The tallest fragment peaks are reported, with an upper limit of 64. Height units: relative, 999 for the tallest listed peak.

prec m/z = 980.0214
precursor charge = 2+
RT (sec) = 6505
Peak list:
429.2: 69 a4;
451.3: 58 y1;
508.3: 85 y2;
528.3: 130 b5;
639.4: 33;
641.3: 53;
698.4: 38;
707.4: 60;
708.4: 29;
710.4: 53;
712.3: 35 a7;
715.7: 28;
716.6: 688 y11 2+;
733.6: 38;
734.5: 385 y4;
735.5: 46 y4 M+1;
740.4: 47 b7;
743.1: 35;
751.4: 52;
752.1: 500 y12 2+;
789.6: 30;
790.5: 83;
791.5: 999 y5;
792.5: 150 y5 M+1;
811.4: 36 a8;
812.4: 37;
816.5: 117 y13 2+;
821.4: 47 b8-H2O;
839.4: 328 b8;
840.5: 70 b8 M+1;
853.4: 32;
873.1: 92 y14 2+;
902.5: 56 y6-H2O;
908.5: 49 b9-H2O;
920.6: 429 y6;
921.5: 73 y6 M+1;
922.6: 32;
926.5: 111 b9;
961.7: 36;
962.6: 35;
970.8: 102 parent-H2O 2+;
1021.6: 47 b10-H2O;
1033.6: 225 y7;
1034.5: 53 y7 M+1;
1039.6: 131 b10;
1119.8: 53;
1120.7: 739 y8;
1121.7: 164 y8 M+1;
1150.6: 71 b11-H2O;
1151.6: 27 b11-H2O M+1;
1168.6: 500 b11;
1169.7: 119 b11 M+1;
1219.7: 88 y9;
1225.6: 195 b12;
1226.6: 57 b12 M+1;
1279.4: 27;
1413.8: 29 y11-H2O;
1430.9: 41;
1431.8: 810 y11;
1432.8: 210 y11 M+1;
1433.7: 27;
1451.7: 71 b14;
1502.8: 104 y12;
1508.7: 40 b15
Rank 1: VDIEAPDVSLEGPEGK(+304.21)
P(correct): 0.99
Molecular formula: C79[13C]7H140N18[15N]2O31
Calculated monoisotopic mass: 1958.0169 Da
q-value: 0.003
Species: Homo sapiens

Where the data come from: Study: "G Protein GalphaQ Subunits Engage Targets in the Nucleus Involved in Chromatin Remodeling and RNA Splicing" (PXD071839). The biological source of the sample is Homo sapiens. Recorded for this sample: strain: HEK293A; material: cells; extract: streptavidin pulldown of biotinylated proteins; multiplexed conditions: Galphaq(Q209L)-TurboID, Galphaq(wild type)-TurboID, TurboID-CaaX control. Protease for the digest: trypsin. Instrument = Orbitrap Fusion; fragmentation = CID. Fragments were measured at unit resolution, so match them within 0.5 m/z.